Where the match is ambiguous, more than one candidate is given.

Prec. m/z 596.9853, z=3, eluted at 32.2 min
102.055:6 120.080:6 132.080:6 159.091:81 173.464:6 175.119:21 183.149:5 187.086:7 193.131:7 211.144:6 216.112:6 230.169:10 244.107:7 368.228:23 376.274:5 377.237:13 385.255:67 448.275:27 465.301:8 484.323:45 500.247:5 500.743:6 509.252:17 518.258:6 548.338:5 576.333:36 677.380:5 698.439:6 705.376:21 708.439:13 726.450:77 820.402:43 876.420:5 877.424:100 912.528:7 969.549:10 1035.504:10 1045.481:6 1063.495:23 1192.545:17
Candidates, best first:
  [TMT6plex]-FAQEDGWELVPLR (secure)
PTMs: a TMT 6/10/11-plex tag on the N-terminus | Elemental formula: C80[13C]4H126N19[15N]O23 | Theoretical neutral mass: 1787.9409 Da | Mass error: -3.8 ppm | Matched intensity: 90% | Protein: Importin N-terminal domain-containing protein (CTHT_0048920, G0SB52) | Protein positions: 652-664 | Order taken from the database: P11-L12
Peak assignments: 102.055 is imm E | 120.080 is imm F | 159.091 is imm W | 175.119 is y1 | 183.149 is int. PL-CO | 193.131 is y3++ | 211.144 is int. PL | 216.112 is int. GW-CO | 230.169 is cleaved tag | 244.107 is int. GW | 368.228 is y3-NH3 | 377.237 is b1 | 385.255 is y3 | 448.275 is b2 | 484.323 is y4 | 548.338 is a3 | 576.333 is b3 | 677.380 is a4 | 705.376 is b4 | 708.439 is y6-H2O | 726.450 is y6 | 820.402 is b5 | 877.424 is b6 | 912.528 is y7 | 969.549 is y8 | 1035.504 is a7 | 1063.495 is b7 | 1192.545 is b8

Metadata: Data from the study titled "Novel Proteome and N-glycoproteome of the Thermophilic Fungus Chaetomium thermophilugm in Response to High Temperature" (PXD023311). Sample from Thermochaetoides thermophila. The sample: strain: CGMCC 3.17990; material: mycelium; medium: CCM medium; time: 3 days growth; temperature: 30, 50 and 55 °C mixed in one TMT set; fraction: 18. The digesting enzyme was trypsin. How were the spectra acquired? On Q Exactive Plus, using HCD.